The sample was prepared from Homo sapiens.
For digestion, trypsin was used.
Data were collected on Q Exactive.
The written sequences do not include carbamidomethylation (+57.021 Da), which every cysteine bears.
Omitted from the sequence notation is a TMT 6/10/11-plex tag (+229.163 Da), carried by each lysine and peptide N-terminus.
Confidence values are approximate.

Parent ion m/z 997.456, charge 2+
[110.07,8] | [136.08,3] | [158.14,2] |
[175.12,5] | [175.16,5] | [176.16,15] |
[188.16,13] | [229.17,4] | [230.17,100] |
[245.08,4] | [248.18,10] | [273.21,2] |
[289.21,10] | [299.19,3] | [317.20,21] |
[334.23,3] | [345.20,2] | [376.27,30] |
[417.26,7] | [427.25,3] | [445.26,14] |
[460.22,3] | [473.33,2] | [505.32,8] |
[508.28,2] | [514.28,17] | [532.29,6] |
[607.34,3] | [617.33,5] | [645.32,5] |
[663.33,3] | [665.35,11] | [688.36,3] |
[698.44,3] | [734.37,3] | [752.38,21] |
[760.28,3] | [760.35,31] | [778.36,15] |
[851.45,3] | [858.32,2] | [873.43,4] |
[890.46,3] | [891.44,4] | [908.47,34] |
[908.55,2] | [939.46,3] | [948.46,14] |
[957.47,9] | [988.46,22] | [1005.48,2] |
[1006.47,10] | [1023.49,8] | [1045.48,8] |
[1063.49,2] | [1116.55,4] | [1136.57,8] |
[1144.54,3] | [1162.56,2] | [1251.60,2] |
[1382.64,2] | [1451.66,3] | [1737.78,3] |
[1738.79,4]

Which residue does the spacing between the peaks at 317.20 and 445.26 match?
Observed difference: 128.06. Matching residue: glutamine (Q). Residue mass: 128.06.

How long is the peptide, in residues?
Peptide length = 13 residues.

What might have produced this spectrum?
1. SQS[Phospho]MDIDGVSCEK: 99%

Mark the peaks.
230.17 → intact tag
908.47 → y6
760.35 → b5-H3PO4
376.27 → y1
752.38 → y4
317.20 → b1
514.28 → b3-H3PO4
445.26 → b2
948.46 → precursor-H3PO4²⁺
665.35 → y3
289.21 → a1
1006.47 → y7-NH3
1023.49 → y7
505.32 → y2
1136.57 → y8
1045.48 → b8-H3PO4
417.26 → a2
645.32 → b4-H3PO4
873.43 → b6-H3PO4
891.44 → y6-NH3
851.45 → y5
427.25 → b2-H2O
734.37 → y4-H2O
1451.66 → y11-H3PO4
1144.54 → b9-H3PO4
890.46 → y6-H2O
1005.48 → y7-H2O
858.32 → b5
1251.60 → y9
1382.64 → y10